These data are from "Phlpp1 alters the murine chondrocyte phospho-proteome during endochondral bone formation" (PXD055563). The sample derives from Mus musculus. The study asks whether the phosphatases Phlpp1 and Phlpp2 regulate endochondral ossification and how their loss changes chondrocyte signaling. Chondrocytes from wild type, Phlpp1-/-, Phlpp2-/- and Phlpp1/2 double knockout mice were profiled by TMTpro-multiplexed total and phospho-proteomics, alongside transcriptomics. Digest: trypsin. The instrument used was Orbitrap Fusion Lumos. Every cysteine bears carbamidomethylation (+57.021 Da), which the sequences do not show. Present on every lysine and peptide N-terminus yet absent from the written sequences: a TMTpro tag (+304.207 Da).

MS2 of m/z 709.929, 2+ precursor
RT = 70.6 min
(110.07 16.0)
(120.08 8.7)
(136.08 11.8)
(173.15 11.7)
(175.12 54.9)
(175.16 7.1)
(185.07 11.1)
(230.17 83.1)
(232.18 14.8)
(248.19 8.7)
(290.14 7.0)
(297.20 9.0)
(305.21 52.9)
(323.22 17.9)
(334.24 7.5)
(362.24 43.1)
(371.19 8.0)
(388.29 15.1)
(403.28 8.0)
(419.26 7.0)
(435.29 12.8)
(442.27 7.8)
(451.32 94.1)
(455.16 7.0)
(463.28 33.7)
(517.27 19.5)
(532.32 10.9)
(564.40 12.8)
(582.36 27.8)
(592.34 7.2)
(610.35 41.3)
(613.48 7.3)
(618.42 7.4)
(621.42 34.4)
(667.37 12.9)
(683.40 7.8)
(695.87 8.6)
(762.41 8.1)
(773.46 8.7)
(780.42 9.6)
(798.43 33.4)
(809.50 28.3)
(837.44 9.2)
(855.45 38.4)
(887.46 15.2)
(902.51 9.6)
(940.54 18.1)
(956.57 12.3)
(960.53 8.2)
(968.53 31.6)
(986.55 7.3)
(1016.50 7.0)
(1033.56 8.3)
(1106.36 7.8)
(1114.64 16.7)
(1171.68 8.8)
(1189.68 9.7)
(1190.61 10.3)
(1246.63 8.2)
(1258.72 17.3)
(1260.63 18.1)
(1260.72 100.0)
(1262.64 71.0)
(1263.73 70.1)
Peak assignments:
mz,ion
451.32,y_1 +K
564.40,y_2 +L
621.42,y_3 +G
809.50,y_5 +TS
956.57,y_6 +F
362.24,b_1 +G
463.28,b_2 +T
610.35,b_3 +F
798.43,b_5 +TS
855.45,b_6 +G
968.53,b_7 +L
592.34,b_3-H2O
780.42,b_5-H2O
837.44,b_6-H2O
334.24,a_1
435.29,a_2
582.36,a_3
940.54,a_7
120.08,imm(F)
305.21,tag ion
Peptide call: GTFTSGLK
Chance of being right: 99%
Other contenders: none
Molecular formula: C52[13C]14H109N11[15N]4O18
Theoretical neutral mass: 1417.8426 Da
Intensity explained: 41%
Backbone bonds with an ion: 6 of 7
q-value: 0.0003
From protein: Succinate--CoA ligase [ADP-forming] subunit beta, mitochondrial (Sucla2, Q9Z2I9)
Species: Mus musculus
Order not shown by the fragments: T4-S5